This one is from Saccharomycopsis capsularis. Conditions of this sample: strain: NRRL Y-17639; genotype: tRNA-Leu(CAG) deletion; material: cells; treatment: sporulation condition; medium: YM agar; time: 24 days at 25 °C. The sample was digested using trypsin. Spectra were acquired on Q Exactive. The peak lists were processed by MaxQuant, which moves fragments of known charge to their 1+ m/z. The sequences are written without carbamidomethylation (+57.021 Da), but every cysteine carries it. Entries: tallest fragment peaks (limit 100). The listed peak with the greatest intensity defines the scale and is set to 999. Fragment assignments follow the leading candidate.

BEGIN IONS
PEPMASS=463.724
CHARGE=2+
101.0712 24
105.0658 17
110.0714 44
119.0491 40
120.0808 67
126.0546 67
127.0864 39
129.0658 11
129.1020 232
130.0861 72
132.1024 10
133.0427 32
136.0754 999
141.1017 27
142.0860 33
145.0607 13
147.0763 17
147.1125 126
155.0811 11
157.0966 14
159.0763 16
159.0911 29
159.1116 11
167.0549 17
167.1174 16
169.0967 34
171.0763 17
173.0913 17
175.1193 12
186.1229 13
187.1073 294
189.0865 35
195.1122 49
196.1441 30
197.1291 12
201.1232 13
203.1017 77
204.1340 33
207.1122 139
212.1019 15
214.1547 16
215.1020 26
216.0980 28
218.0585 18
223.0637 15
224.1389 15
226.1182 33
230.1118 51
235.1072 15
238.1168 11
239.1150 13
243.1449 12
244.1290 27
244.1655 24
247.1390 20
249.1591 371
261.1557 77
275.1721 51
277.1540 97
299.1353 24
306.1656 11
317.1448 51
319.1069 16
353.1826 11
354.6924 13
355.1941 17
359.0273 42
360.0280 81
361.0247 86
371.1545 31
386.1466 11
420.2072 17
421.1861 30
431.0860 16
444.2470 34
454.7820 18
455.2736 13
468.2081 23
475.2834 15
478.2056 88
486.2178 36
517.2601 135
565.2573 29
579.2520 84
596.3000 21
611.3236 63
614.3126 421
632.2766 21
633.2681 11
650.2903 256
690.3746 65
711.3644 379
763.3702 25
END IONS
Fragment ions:
y1: 147.1125
y2: 261.1557
y3: 421.1861
y4: 478.2056
y5: 579.2520
y6: 650.2903
y7: 763.3702
b2: 277.1540
y1-H2O: 129.1020
y1-NH3: 130.0861
y2-H2O: 243.1449
y2-NH3: 244.1290
y6-H2O: 632.2766
y6-NH3: 633.2681
a2: 249.1591
internal ATG-H2O: 212.1019
internal ATG: 230.1118
internal TGC: 319.1069
imm C(cam): 133.0427
imm Y: 136.0754
Peptide: YLATGCNK
Confidence in the match: 0.99
PTMs: only the fixed ones; Theoretical neutral mass: 925.4328 Da; Bond coverage: 7 of 7; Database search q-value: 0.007